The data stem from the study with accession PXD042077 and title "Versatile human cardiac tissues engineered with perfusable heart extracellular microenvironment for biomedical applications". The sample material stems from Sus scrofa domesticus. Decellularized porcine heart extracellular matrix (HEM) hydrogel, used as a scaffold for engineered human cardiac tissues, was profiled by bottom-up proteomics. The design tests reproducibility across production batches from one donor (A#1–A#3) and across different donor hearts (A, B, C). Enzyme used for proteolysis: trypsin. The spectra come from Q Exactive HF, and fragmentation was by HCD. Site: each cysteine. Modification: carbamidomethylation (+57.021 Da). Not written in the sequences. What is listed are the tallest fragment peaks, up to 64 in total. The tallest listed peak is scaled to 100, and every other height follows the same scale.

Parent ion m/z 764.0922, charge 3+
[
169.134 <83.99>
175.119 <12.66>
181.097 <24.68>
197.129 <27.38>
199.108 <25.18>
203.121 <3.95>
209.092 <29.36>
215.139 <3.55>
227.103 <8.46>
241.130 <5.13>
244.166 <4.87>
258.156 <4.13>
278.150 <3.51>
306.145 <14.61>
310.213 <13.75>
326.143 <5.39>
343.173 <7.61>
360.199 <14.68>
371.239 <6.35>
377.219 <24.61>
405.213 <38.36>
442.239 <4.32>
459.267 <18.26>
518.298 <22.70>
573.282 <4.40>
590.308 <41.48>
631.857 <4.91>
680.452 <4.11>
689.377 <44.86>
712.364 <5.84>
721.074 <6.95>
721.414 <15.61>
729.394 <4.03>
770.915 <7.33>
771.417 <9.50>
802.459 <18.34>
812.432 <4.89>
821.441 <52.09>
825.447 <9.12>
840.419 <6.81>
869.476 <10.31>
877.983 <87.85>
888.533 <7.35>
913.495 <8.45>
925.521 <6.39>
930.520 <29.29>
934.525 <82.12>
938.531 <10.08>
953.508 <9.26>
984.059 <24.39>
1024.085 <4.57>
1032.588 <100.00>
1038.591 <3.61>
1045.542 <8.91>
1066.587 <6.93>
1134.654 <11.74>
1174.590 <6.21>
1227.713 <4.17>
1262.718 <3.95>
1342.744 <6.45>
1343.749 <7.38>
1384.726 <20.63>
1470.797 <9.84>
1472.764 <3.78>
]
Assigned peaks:
* 175.12 = y1 +R
* 360.20 = y3 +GQ
* 459.27 = y4 +V
* 590.31 = y5 +M
* 689.38 = y6 +V
* 802.46 = y7 +L
* 930.52 = y8 +Q
* 1045.54 = y9 +D
* 1174.59 = y10 +E
* 1384.73 = y12 +PL
* 770.92 = y13²⁺ +R
* 821.44 = y14²⁺ +T
* 877.98 = y15²⁺ +I
* 934.53 = y16²⁺ +L
* 984.06 = y17²⁺ +V
* 1032.59 = y18²⁺ +P
* 721.07 = y19³⁺ +P
* 227.10 = b2 +EP
* 343.17 = y3-NH3
* 442.24 = y4-NH3
* 573.28 = y5-NH3
* 913.50 = y8-NH3
* 812.43 = y14-H2O²⁺
* 869.48 = y15-NH3²⁺
* 925.52 = y16-H2O²⁺
* 209.09 = b2-H2O
* 306.15 = b3-H2O
* 405.21 = b4-H2O
* 518.30 = b5-H2O
* 888.53 = b8-H2O
* 1227.71 = b11-H2O
* 1342.74 = b12-H2O
* 1470.80 = b13-H2O
* 199.11 = a2
* 169.13 = internal PV-CO
* 197.13 = internal PV
* 215.14 = internal IT
* 258.16 = internal TR
* 310.21 = internal PVL
* 371.24 = internal ITR
* 721.41 = y19³⁺ iso1
* 771.42 = y13²⁺ iso1
* 1343.75 = b12-H2O iso1
Top candidate: EPPVLITRPLEDQLVMVGQR
How sure: 99%
Lower-ranked matches: none in contention
Molecular formula: C101H172N28O30S
Calculated monoisotopic mass: 2289.2515 Da
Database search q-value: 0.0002